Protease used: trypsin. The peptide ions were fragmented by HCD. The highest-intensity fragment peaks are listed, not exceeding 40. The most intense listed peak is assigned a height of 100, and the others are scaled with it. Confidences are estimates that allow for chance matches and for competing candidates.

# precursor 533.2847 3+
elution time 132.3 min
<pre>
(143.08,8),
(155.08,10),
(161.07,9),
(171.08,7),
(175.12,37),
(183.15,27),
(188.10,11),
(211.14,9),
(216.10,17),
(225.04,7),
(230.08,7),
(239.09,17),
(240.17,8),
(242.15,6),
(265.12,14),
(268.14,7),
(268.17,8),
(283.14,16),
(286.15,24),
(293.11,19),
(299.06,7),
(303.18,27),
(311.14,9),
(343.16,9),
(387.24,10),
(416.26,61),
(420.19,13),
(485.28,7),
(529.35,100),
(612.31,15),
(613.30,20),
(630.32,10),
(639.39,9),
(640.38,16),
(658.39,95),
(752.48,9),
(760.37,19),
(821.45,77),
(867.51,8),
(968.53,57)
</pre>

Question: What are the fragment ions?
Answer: 155.08 -> int GP | 175.12 -> y1 | 183.15 -> int PI-CO | 188.10 -> a2 | 211.14 -> int PI | 216.10 -> b2 | 242.15 -> int IQ | 265.12 -> int YE-CO | 268.17 -> int GPI | 283.14 -> int FY-CO | 286.15 -> y2-NH3 | 293.11 -> int YE | 303.18 -> y2 | 311.14 -> int FY | 416.26 -> y3 | 420.19 -> b4 | 529.35 -> y4 | 612.31 -> b6-H2O | 613.30 -> b6-NH3 | 630.32 -> b6 | 640.38 -> y5-H2O | 658.39 -> y5 | 760.37 -> b7-NH3 | 821.45 -> y6

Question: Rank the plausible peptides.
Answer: NTFGPIFYELIQR
Match confidence: high
Runners-up: -